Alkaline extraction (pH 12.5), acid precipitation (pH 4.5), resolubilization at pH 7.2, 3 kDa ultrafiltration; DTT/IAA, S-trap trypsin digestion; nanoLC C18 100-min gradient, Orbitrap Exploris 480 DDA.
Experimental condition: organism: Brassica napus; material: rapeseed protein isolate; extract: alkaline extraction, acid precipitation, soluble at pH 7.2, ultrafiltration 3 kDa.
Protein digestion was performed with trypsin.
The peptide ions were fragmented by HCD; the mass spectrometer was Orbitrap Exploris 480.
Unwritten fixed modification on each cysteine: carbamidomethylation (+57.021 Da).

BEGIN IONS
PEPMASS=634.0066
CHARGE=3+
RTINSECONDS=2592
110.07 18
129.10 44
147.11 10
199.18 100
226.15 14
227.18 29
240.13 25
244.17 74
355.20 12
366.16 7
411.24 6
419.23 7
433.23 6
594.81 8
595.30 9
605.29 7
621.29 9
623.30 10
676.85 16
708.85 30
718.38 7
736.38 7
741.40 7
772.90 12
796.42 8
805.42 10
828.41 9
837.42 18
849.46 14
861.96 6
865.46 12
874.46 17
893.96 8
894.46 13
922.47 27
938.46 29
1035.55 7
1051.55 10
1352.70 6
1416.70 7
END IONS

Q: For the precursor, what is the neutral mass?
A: In daltons, 1898.998, from (m/z − 1.00728) × 3.

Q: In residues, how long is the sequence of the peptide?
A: Length: 16 residues.

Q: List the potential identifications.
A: IIEKPMHIGFLTM[Oxidation]EPK (prob. 85%); IIEKPM[Oxidation]HIGFLTMEPK (prob. 10%)

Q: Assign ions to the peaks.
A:
- 110.07: immonium H
- 129.10: y1-H2O
- 147.11: y1
- 199.18: a2
- 226.15: y2-H2O
- 227.18: b2
- 244.17: y2
- 355.20: y3-H2O
- 366.16: int(PMH)
- 594.81: y10 2+
- 595.30: y10 2+ isotope
- 621.29: y5
- 676.85: y12-CH4SO 2+
- 708.85: y12 2+
- 772.90: y13 2+
- 805.42: y14-CH4SO 2+
- 828.41: y14-H2O 2+
- 837.42: y14 2+
- 849.46: b7
- 861.96: y15-CH4SO 2+
- 874.46: y8-CH4SO
- 893.96: y15 2+
- 894.46: y15 2+ isotope
- 938.46: y8
- 1051.55: y9
- 1352.70: y12-CH4SO
- 1416.70: y12

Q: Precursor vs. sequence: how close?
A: Compared with the calculated m/z (634.0072), the error amounts to -1.0 ppm.

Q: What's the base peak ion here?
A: It is a2 at m/z 199.18: the first 2 residues (II), charge 1+, minus CO.

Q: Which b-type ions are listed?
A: b2 and b7.